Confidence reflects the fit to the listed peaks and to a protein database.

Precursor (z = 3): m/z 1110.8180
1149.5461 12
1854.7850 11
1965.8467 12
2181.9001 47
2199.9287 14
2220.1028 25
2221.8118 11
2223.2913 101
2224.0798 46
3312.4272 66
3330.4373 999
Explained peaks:
1149.5461,y10
1854.7850,b19
1965.8467,b20-H2O
2181.9001,b22
3330.4373,p
ID: ASAGHAVSITQDDGGADDWET(-h2o)DPDFVNDVSEK
Reliability: unlikely
Other possibilities: ASAGHAVSITQDDGGADDWE(-h2o)TDPDFVNDVSEK, unlikely; ASAGHAVSITQDDGGADDWETD(-h2o)PDFVNDVSEK, unlikely

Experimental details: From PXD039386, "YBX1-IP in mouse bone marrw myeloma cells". Sample: Mus musculus. The sample: material: bone marrow myeloma cells; treatment: immunoprecipitation with anti-YBX1 antibody; extract: YBX1 immunoprecipitate, in-gel trypsin digest. Protease used: trypsin. MS/MS on Q Exactive HF, fragmentation by CID.